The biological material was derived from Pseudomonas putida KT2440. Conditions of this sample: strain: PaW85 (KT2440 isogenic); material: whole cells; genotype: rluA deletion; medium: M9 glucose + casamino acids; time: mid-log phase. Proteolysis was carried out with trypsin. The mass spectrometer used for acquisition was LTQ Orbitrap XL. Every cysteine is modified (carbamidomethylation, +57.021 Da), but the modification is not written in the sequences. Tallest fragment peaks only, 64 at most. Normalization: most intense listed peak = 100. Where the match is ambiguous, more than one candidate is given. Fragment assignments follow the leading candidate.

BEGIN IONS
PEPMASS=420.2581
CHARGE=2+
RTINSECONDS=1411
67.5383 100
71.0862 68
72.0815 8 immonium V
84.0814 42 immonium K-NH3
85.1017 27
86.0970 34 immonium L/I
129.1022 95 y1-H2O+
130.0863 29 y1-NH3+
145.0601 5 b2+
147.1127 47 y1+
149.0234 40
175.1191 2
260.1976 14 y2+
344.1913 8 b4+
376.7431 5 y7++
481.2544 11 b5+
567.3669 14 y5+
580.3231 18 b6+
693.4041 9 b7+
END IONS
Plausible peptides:
1) SGKAHVIK [very high, 99%]
PTMs: none
Bond coverage: 7 of 7
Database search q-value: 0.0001
From protein: GMP synthase [glutamine-hydrolyzing] (guaA, Q88P21)
Residues: 349-356
Measured neutral mass: 838.502 Da